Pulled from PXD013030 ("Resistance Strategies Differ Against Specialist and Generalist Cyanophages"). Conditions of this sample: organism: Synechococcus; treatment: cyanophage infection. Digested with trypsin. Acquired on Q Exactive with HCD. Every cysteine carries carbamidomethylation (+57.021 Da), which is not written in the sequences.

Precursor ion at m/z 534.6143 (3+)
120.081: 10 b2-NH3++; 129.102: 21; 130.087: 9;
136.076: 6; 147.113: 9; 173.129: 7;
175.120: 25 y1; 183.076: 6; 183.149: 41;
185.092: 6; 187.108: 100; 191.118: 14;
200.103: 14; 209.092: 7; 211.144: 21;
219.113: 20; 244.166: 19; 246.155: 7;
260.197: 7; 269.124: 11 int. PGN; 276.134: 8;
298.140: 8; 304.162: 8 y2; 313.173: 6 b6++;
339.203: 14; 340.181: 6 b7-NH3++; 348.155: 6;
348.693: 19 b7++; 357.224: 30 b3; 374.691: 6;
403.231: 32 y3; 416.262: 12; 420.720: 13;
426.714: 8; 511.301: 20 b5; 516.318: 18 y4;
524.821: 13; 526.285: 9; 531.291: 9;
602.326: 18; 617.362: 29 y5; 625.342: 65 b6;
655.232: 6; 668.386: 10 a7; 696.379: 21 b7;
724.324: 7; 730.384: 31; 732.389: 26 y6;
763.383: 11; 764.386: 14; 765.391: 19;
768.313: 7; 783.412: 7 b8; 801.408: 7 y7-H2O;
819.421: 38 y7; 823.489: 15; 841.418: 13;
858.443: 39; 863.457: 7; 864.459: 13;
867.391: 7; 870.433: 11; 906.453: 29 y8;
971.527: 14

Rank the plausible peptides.
RVTPGNASSDTIVER - 99%

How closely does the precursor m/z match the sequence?
The computed m/z is 534.6129; the error is therefore +2.6 ppm.

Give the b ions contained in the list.
b3, b5, b6, b7 and b8.